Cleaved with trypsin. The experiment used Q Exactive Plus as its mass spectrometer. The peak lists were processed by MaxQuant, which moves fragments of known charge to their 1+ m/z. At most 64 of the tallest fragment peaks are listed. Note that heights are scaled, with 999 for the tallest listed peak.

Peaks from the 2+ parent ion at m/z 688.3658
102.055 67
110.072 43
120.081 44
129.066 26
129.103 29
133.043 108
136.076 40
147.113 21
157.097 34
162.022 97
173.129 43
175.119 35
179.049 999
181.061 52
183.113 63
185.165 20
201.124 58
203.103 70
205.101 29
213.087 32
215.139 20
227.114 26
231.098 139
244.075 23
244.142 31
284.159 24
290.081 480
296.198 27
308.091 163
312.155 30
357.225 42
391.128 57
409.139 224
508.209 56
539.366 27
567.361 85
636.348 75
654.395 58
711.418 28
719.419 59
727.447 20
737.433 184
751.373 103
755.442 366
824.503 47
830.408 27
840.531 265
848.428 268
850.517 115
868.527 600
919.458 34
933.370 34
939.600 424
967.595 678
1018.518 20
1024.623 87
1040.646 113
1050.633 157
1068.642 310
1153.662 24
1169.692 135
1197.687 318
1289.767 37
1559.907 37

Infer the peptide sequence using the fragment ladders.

Precursor (2+) at m/z 688.3658: neutral mass 1374.717 Da.

The y-ion series, read from the C-terminus, with a start of 19.018 (water plus a proton):
y1 179.049: +160.031 = C(+57.02)
y2 308.091: +129.042 = E
y3 409.139: +101.048 = T
y4 508.209: +99.070 = V
Step from the last y ion to MH+: 867.52 = residues not identified by this step

In the b series, reading runs from the N-terminus and begins at a proton (1.007):
b2 244.142: +243.135 = a gap that may be D + K, or R + S (this step gives no order)
b3 357.225: +113.083 = L/I
b5 567.361: +210.136 = a gap that may be L/I + P (this step gives no order)
b6 654.395: +87.034 = S
b7 755.442: +101.047 = T
b8 868.527: +113.085 = L/I
b9 967.595: +99.068 = V
b10 1068.642: +101.047 = T
b11 1197.687: +129.045 = E
Last b -> MH+ - H2O (whole peptide): 160.03 = C(+57.02)

These steps get as far as [243.135 Da]L[210.136 Da]STLVTEC[+57.0215], leaving the gaps open. Read L as L or I.

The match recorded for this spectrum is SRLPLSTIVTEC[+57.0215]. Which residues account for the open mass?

SR accounts for the 243.135 gap (calc. 243.133).
PL accounts for the 210.136 gap (calc. 210.137).
Whole peptide: calculated 1374.718 Da, measured 1374.717.

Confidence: confident
Interpreted peaks: y1 (179.049); y2 (308.091); y3 (409.139); y4 (508.209); b2 (244.142); b3 (357.225); b5 (567.361); b6 (654.395); b7 (755.442); b8 (868.527); b9 (967.595); b10 (1068.642); b11 (1197.687); y2-H2O (290.081); y3-H2O (391.128); b2-NH3 (227.114); b7-H2O (737.433); b8-H2O (850.517); b10-H2O (1050.633); a5 (539.366); a7 (727.447); a8 (840.531); a9 (939.600); a10 (1040.646); a11 (1169.692); LS-CO internal (173.129); LS-H2O internal (183.113); LS internal (201.124); TE-CO internal (203.103); TE-H2O internal (213.087); TI internal (215.139); TE internal (231.098); imm. E (102.055); imm. C(cam) (133.043)